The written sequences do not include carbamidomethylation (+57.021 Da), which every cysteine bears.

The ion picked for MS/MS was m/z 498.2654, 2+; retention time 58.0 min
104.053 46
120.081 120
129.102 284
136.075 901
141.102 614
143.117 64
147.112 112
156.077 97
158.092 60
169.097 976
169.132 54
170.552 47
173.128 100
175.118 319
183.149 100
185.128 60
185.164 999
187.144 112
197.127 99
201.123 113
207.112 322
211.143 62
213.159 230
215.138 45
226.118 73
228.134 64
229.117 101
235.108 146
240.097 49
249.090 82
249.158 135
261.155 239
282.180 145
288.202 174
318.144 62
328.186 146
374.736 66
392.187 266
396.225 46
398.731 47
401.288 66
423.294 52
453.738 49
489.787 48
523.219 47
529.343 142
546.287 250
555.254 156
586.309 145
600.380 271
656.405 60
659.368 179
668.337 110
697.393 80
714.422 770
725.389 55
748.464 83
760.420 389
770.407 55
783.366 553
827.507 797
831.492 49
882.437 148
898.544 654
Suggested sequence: LVDLYMNK (very high)
Modifications: none
Molecular formula: C45H74N10O13S
Monoisotopic mass: 994.5158 Da
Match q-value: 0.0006
From protein: Enoyl reductase (ER) domain-containing protein (AXG93_4542s1560, A0A176W2E0)
Location: 336-343
Residues the ladder does not order: Y5-M6
Identified fragments: a2 (185.164) | imm. Y (136.075) | y6 (783.366) | y1-H2O (129.102) | y6^2 (392.187) | y2 (261.155) | b2 (213.159) | y4 (555.254) | y7 (882.437) | b3 (328.186) | y1 (147.112) | y5 (668.337) | int. DLYM (523.219) | imm. M (104.053)

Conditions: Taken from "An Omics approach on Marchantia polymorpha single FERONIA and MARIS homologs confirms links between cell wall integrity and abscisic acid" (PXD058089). This one is from Marchantia polymorpha. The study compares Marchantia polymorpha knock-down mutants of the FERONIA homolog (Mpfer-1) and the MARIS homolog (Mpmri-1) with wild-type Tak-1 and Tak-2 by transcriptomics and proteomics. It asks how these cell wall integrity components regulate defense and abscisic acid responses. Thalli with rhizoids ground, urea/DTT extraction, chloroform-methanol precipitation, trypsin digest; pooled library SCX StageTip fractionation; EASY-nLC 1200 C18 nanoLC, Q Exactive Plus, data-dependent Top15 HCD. The peptides result from digestion with trypsin. Instrument: Q Exactive Plus, HCD.